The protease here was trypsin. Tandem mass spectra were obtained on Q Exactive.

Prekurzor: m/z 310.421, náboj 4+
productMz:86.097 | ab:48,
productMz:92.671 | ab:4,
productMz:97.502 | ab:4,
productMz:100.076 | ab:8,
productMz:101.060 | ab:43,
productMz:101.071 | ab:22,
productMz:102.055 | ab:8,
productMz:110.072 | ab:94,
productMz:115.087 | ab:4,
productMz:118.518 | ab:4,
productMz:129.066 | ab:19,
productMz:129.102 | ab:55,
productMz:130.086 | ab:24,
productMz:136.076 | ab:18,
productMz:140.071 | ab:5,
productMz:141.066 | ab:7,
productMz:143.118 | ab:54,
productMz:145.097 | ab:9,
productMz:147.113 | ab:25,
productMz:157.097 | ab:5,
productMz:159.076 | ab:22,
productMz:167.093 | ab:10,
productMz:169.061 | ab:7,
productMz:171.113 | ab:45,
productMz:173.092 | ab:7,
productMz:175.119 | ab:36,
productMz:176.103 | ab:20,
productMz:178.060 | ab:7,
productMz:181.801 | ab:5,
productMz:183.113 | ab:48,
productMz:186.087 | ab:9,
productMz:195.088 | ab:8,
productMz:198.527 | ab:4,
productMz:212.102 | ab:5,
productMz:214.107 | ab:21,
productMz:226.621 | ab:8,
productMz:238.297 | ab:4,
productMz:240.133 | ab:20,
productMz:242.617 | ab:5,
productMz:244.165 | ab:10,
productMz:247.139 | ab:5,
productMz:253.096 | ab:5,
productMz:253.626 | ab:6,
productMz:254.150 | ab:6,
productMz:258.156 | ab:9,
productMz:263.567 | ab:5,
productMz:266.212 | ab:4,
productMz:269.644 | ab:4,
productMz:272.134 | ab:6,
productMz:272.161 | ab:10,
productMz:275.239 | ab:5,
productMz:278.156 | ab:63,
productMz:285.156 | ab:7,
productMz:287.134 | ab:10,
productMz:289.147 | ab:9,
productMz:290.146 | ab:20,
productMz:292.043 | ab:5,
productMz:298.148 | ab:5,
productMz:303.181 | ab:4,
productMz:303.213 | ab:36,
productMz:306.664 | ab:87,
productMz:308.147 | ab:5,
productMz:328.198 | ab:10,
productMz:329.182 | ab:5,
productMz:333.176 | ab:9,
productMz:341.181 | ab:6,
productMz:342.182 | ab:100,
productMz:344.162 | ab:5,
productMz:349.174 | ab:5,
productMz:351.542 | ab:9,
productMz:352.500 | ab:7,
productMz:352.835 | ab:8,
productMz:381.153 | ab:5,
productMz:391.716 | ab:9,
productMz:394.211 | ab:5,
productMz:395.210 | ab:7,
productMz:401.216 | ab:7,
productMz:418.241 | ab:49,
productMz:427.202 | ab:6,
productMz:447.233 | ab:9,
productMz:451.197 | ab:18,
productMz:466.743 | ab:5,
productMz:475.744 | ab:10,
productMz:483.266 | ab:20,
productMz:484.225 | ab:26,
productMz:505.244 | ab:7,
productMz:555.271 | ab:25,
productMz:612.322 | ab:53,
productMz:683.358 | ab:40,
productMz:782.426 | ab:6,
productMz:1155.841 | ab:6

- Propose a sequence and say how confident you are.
  VATGQVAGHDRK
Est. probability: 0.99

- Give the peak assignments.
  {"y(1)": 147.11, "y(2)": 303.21, "y(3)": 418.24, "y(4)^2": 278.16, "y(5)": 612.32, "y(5)^2": 306.66, "y(6)": 683.36, "y(6)^2": 342.18, "y(7)": 782.43, "y(7)^2": 391.72, "b(2)": 171.11, "b(3)": 272.16, "b(4)": 329.18, "y(1)-18": 129.10, "y(1)-17": 130.09, "y(3)-17": 401.22, "y(4)-17^2": 269.64, "y(5)-17^2": 298.15, "y(6)-18^2": 333.18, "y(8)-17^2": 447.23, "y(9)-17^2": 475.74, "b(3)-18": 254.15, "a(2)": 143.12, "a(3)": 244.17, "internal-AG": 129.07, "internal-TG-18": 141.07, "internal-AT-28": 145.10, "internal-TG": 159.08, "internal-GH-28": 167.09, "internal-AT": 173.09, "internal-GQ": 186.09, "internal-GH": 195.09, "internal-DR": 272.13, "internal-GQV": 285.16, "internal-TGQ": 287.13, "internal-AGHD": 381.15, "Q immonium": 101.07, "H immonium": 110.07}

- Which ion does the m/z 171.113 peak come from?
  m/z 171.113 is labelled b(2), which refers to the first 2 residues (VA), charge 1+.

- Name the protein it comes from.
  EML1_2 (MEDL_64875, A0A8S3VAL6), residues 13 to 24.